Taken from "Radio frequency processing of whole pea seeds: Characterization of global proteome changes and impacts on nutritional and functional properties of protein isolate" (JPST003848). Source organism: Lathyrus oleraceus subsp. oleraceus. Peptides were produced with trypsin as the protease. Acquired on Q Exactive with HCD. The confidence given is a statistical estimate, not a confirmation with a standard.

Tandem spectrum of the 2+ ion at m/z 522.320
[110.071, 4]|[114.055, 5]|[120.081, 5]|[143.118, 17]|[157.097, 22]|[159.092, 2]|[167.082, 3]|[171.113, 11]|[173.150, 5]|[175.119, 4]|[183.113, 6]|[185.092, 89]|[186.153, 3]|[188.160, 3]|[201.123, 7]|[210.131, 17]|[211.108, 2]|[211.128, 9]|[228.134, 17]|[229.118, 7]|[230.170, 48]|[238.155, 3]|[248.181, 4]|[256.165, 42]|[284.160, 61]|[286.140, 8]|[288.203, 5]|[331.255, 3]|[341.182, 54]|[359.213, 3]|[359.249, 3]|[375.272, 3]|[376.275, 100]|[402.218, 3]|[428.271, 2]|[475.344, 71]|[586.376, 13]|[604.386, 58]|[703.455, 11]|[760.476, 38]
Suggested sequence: [Acetyl]-AAVGVEVK[TMT6plex]
Confidence in the match: 0.99
PTMs: acetylation on the N-terminus and a TMT 6/10/11-plex tag on K8; Elemental formula: C44[13C]4H83N10[15N]O14; Cleavages seen: 7 of 7; Protein match: 26S proteasome regulatory subunit 8 A (KIW84_072483, A0A9D4ZXA7); Neutral mass: 1042.625 Da
What each peak is:
[110.071, 4] ?|[114.055, 5] b1|[120.081, 5] ?|[143.118, 17] int. AV-CO|[157.097, 22] a2|[159.092, 2] ?|[167.082, 3] b2-H2O|[171.113, 11] int. AV|[173.150, 5] ?|[175.119, 4] ?|[183.113, 6] ?|[185.092, 89] b2|[186.153, 3] ?|[188.160, 3] ?|[201.123, 7] int. VE-CO|[210.131, 17] ?|[211.108, 2] int. VE-H2O|[211.128, 9] ?|[228.134, 17] int. AVG|[229.118, 7] int. VE|[230.170, 48] cleaved tag|[238.155, 3] ?|[248.181, 4] ?|[256.165, 42] a3|[284.160, 61] b3|[286.140, 8] int. GVE|[288.203, 5] ?|[331.255, 3] ?|[341.182, 54] b4|[359.213, 3] ?|[359.249, 3] y1-NH3|[375.272, 3] ?|[376.275, 100] y1|[402.218, 3] ?|[428.271, 2] ?|[475.344, 71] y2|[586.376, 13] y3-H2O|[604.386, 58] y3|[703.455, 11] y4|[760.476, 38] y5